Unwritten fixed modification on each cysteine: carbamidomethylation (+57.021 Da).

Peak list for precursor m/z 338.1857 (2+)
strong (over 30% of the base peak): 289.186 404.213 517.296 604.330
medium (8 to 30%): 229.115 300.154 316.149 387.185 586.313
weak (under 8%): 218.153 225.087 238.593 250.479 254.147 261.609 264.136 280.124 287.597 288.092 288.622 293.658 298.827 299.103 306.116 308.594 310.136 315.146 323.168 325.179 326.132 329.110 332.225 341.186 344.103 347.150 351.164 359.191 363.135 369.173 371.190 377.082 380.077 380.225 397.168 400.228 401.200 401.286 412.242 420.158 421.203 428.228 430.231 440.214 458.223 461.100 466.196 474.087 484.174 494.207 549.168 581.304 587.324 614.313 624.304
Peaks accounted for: 289.186: y3, 404.213: y4, 517.296: y5, 604.330: y6, 387.185: b4, 458.223: b5, 586.313: y6-H2O, 254.147: b3-H2O, 369.173: b4-H2O, 440.214: b5-H2O, 359.191: a4, 430.231: a5, 300.154: IDA internal, 316.149: SID internal, 371.190: IDAA internal
Proposed peptide: ASIDAAK
Estimated confidence: 0.98
Not ruled out: none found
PTMs: none | Chemical formula: C28H50N8O11 | Monoisotopic mass: 674.3599 Da | Backbone bonds with an ion: 5 of 6 | From protein: Streptavidin (P22629) | Neutral mass: 674.357 Da | Cleavage: one end was not made by the enzyme

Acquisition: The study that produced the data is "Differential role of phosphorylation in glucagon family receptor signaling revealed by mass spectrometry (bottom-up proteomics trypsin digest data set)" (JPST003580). Derived from Homo sapiens. The sample: strain: FreeStyle 293-F; material: cells; treatment: glucagon (1-29); dose: 1 µM; time: 10 min. Enzymatic digestion was performed using trypsin.